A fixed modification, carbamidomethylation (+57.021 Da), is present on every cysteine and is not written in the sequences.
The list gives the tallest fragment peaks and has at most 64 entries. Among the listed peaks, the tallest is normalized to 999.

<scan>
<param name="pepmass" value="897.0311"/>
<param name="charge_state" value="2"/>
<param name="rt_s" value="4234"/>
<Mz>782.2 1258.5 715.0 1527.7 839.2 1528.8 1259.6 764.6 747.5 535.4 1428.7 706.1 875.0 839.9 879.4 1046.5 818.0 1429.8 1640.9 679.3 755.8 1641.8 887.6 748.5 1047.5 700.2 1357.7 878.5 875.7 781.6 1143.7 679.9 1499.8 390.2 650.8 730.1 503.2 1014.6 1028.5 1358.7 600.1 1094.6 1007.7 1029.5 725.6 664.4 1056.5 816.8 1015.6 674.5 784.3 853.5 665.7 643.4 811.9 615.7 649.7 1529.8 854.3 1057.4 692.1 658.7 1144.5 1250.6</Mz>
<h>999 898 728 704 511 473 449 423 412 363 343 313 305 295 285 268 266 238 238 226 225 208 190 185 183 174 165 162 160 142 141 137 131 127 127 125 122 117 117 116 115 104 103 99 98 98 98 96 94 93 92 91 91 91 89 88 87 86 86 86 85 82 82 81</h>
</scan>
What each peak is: 535.4: y5, 715.0: b13²⁺, 725.6: y13²⁺, 747.5: b6, 748.5: b6 iso1, 764.6: b14²⁺, 782.2: y14²⁺, 1014.6: b9, 1015.6: b9 iso1, 1028.5: y10-H2O, 1046.5: y10, 1047.5: y10 iso1, 1143.7: b10, 1144.5: b10 iso1, 1258.5: b11, 1259.6: b11 iso1, 1357.7: b12, 1358.7: b12 iso1, 1428.7: b13, 1429.8: b13 iso1, 1527.7: b14, 1528.8: b14 iso1, 1640.9: b15, 1641.8: b15 iso1
Top hit: TELLQR[Label:13C(6)]PGIEDVAVLK[Label:13C(6)] (prob. 99%)
Formula: C67[13C]12H137N21O25
Precursor mass error: -1.1 ppm
Explained intensity: 57%
Cleavages seen: 10 of 15
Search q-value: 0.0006
Organism: Mus musculus
Stretches of unproven order: T1-E2, L4-R6, P7-I9

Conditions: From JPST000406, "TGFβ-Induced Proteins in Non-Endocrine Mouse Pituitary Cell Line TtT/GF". The biological source of the sample is Mus musculus. The sample: strain: TtT/GF; material: cultured cells; silac mix: vehicle (light) and TGFβ (heavy); fraction: fraction 4. Digestion: trypsin. The measurements were made on LTQ Orbitrap. Fragments were measured at unit resolution, so match them within 0.5 m/z.